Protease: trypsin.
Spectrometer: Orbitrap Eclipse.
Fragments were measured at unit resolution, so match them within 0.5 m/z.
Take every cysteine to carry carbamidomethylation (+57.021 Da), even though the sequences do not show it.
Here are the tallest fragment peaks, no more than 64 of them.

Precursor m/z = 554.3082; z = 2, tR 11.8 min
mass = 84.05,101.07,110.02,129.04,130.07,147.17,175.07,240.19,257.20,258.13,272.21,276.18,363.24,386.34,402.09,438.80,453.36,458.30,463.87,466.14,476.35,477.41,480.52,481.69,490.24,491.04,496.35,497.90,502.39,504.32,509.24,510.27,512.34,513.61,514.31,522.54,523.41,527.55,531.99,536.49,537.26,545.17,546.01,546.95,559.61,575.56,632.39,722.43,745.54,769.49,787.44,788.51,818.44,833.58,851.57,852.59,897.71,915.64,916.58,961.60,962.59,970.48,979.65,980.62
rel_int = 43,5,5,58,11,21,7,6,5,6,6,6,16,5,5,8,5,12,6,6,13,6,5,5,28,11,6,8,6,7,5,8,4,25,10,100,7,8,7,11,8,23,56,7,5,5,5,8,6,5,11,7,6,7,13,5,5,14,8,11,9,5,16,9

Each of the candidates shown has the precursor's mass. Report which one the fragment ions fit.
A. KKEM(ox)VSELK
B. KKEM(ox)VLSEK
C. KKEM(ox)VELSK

The peptide is KKEM(ox)VLSEK (B). Tally of matched b and y ions: 12 for A, 15 for B and 12 for C.

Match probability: 0.99
Peak labels: {"147.17": "y1", "276.18": "y2", "363.24": "y3", "476.35": "y4", "575.56": "y5", "722.43": "y6", "851.57": "y7", "979.65": "y8", "490.24": "y8^2+", "257.20": "b2", "386.34": "b3", "632.39": "b5", "745.54": "b6", "961.60": "b8", "129.04": "y1-H2O", "458.30": "y4-H2O", "833.58": "y7-H2O", "240.19": "b2-NH3", "477.41": "y4 13C", "852.59": "y7 13C", "980.62": "y8 13C"}